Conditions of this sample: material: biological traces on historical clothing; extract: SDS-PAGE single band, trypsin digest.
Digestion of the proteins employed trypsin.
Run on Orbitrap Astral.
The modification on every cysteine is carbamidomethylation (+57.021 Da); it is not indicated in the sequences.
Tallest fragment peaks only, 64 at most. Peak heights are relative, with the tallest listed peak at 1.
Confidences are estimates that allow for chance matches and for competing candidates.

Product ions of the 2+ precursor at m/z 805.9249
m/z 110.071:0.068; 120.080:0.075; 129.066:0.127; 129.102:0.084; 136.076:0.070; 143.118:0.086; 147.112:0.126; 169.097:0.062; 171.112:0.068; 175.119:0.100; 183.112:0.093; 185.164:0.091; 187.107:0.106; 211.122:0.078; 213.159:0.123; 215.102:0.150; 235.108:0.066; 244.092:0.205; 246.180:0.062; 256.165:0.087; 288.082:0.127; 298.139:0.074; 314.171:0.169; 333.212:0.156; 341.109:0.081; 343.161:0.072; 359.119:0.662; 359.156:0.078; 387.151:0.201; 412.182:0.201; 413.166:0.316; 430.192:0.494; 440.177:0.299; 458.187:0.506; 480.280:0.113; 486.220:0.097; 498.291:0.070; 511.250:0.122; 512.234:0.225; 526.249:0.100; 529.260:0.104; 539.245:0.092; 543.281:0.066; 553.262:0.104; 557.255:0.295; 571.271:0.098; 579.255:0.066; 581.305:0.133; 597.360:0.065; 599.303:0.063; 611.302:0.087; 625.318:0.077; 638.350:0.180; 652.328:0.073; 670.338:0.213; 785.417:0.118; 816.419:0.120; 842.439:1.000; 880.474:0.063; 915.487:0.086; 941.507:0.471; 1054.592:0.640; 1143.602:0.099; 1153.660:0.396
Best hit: AGDDVVLVGFGTFSVK
Posterior probability: 99%
Modifications: none; Elemental formula: C74H115N17O23; Error: +0.0 ppm; Matched intensity: 71%; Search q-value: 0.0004; Order taken from the database: A1-G2, G11-T12
Fragment ions:
m/z 120.080: imm F
m/z 129.066: b_2
m/z 129.102: y_1-18
m/z 147.112: y_1
m/z 169.097: internal SV-18
m/z 185.164: internal VL-28
m/z 187.107: internal SV
m/z 213.159: internal VL
m/z 215.102: internal DV
m/z 235.108: internal FS
m/z 244.092: b_3
m/z 246.180: y_2
m/z 288.082: internal GDD
m/z 314.171: internal DVV
m/z 333.212: y_3
m/z 341.109: b_4-18
m/z 359.119: b_4
m/z 387.151: internal GDDV
m/z 430.192: a_5
m/z 440.177: b_5-18
m/z 458.187: b_5
m/z 480.280: y_4
m/z 529.260: a_6
m/z 539.245: b_6-18
m/z 557.255: b_6
m/z 638.350: y_6
m/z 652.328: b_7-18
m/z 670.338: b_7
m/z 785.417: y_7
m/z 842.439: y_8
m/z 941.507: y_9
m/z 1054.592: y_10
m/z 1153.660: y_11